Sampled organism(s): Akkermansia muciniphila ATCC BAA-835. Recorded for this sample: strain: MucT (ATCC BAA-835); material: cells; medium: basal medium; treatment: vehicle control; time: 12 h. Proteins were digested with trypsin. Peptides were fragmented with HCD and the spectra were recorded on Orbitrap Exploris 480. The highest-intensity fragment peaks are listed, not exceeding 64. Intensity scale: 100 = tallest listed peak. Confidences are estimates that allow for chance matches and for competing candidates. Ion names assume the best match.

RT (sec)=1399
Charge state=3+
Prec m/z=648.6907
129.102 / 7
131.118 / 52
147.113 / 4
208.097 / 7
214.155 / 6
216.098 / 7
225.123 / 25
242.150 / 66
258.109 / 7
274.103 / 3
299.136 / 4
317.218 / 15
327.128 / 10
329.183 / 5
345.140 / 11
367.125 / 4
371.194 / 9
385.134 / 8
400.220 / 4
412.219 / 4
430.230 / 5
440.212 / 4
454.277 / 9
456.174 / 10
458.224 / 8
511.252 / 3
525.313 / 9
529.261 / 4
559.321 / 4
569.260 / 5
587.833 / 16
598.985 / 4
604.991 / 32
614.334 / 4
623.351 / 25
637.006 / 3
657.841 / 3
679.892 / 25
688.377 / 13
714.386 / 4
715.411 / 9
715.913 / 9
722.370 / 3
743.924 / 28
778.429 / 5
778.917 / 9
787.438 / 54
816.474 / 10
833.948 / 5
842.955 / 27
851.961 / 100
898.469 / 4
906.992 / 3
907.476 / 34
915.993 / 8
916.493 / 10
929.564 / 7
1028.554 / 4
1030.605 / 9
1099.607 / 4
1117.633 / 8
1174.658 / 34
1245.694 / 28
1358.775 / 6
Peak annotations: 147.113 [y1], 317.218 [y3], 454.277 [y4], 525.313 [y5], 688.377 [y6], 816.474 [y7], 929.564 [y8], 1030.605 [y9], 1117.633 [y10], 559.321 [y10^2], 1174.658 [y11], 587.833 [y11^2], 1245.694 [y12], 623.351 [y12^2], 1358.775 [y13], 679.892 [y13^2], 715.411 [y14^2], 743.924 [y15^2], 787.438 [y16^2], 851.961 [y17^2], 915.993 [y18^2], 242.150 [b2], 371.194 [b3], 458.224 [b4], 129.102 [y1-18], 778.429 [y16-18^2], 778.917 [y16-17^2], 842.955 [y17-18^2], 906.992 [y18-18^2], 907.476 [y18-17^2], 225.123 [b2-17], 440.212 [b4-18], 569.260 [b6-17], 214.155 [a2], 430.230 [a4], 216.098 [internal SGA], 258.109 [internal QE], 274.103 [internal ESG], 327.128 [internal QES-18], 329.183 [internal SGAL], 345.140 [internal QES], 715.913 [y14^2 isotope], 916.493 [y18^2 isotope]
Hits: {"LQESGALAGSTLKYAHGLK": 0.99}
Mods: none
Calculated monoisotopic mass: 1943.0476 Da
Precursor mass error: +1.4 ppm
Intensity explained: 80%
Observed mass: 1943.050 Da